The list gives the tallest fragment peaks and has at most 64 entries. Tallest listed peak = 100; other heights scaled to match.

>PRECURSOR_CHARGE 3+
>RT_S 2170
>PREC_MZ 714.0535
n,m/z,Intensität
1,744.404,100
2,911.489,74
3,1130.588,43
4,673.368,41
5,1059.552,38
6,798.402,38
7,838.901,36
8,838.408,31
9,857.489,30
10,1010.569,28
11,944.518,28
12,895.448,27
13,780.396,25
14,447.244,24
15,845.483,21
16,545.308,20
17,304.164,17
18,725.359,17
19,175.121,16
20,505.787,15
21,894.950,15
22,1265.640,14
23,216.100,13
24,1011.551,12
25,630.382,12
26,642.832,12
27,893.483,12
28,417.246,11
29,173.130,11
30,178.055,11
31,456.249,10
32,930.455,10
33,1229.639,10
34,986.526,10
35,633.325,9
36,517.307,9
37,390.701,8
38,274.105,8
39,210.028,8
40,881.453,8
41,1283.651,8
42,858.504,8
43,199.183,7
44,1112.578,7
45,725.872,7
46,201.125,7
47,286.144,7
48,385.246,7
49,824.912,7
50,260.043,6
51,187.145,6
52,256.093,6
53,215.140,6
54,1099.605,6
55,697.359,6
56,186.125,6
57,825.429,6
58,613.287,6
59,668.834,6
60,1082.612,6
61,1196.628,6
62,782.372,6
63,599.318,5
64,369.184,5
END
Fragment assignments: 175.121: y1 | 304.164: y2 | 417.246: y3 | 545.308: y4 | 673.368: y5 | 744.404: y6 | 857.489: y7 | 944.518: y8 | 1130.588: y9 | 893.483: y16^2 | 456.249: b4 | 1010.569: b10 | 505.787: b10^2 | 1196.628: b11 | 1283.651: b12 | 1112.578: y9-18 | 1265.640: b12-18 | 633.325: b12-18^2 | 725.872: b14-17^2 | 173.130: internal SI-28 | 201.125: internal SI | 256.093: internal E(cam)S-18 | 274.105: internal E(cam)S
Putative IDs:
1. KPETEAALVAE(cam)SIAQQLER	0.75
2. KPETEAALAVE(cam)SIAQQLER	0.15
The peaks leave doubt about the order of one residue pair.

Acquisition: Species in the dataset: Methylocystis rosea SV97 and Methylocapsa palsarum. Sample conditions: strain: MG08; material: cells from filter culture. enzyme=trypsin. MS instrument: Orbitrap Exploris 480 | fragmentation: HCD.